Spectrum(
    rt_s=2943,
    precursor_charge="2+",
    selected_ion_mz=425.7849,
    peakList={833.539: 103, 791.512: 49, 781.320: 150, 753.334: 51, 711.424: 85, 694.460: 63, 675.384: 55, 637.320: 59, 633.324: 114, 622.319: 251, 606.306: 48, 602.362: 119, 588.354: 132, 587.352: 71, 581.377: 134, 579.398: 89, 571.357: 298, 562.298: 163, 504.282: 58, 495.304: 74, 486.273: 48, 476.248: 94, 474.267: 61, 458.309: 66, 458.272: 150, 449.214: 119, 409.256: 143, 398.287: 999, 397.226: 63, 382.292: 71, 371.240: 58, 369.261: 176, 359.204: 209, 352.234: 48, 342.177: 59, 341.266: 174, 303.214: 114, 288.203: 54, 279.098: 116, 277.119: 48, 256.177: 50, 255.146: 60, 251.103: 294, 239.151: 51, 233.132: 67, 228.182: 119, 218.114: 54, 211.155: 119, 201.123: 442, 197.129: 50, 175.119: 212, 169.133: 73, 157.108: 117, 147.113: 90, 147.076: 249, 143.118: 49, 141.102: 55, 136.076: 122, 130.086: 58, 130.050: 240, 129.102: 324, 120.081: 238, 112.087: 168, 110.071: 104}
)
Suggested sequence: RLPVLPR, 0.90
Molecular formula: C39H71N13O8
Share of listed intensity explained: 10%
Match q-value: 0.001
Fragment ions: 112.087 immonium R-NH3; 157.108 y1-H2O; 175.119 y1; 255.146 y2-NH3; 579.398 b5; 581.377 y5; 694.460 y6

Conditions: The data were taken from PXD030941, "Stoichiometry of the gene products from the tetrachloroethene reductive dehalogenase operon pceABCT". Enzymatic digestion was performed using trypsin. These spectra were measured on Orbitrap Exploris 480.